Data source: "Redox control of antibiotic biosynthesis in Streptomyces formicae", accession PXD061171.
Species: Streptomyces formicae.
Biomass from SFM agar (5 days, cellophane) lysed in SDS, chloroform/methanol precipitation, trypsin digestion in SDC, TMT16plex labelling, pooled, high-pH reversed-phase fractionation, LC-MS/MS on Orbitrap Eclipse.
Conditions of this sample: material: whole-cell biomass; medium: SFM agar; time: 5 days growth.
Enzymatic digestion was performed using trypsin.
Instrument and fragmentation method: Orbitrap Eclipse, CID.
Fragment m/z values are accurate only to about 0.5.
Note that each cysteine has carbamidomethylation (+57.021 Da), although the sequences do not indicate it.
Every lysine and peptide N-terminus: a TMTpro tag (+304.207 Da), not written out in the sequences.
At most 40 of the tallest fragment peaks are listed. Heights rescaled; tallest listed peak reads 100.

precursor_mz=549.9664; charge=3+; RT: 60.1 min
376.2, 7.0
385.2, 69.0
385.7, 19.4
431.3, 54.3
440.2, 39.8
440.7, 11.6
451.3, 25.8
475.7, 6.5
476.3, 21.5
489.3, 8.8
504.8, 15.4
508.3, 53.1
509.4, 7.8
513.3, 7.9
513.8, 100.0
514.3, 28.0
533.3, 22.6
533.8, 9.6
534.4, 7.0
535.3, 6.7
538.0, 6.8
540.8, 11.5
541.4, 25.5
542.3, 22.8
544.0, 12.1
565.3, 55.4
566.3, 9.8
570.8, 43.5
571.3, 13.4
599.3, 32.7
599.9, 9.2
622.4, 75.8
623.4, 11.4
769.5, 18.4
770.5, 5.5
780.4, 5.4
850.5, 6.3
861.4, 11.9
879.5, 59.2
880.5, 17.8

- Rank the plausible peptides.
  SGDESVFGGGK [almost certain, 99%]

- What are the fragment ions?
  y1 at 451.3 | y2 at 508.3 | y3 at 565.3 | y4 at 622.4 | y5 at 769.5 | y5^2 at 385.2 | b5 at 780.4 | b6 at 879.5 | b6^2 at 440.2 | b7^2 at 513.8 | b9^2 at 570.8 | b10^2 at 599.3 | y5-H2O^2 at 376.2 | b6-H2O at 861.4 | b7-H2O^2 at 504.8 | b8-H2O^2 at 533.3 | b6-H2O^2 or b2-H2O at 431.3 | parent-H2O^3 at 544.0 | y2 iso1 at 509.4 | y3 iso1 at 566.3 | y4 iso1 at 623.4 | y5 iso1 at 770.5 | b6 iso1 at 880.5

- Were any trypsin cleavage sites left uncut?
  It has none.

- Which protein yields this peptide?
  Urease subunit alpha (ureC, A0A291Q0W6), residues 43 to 53.

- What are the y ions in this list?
  y1, y2, y3, y4 and y5.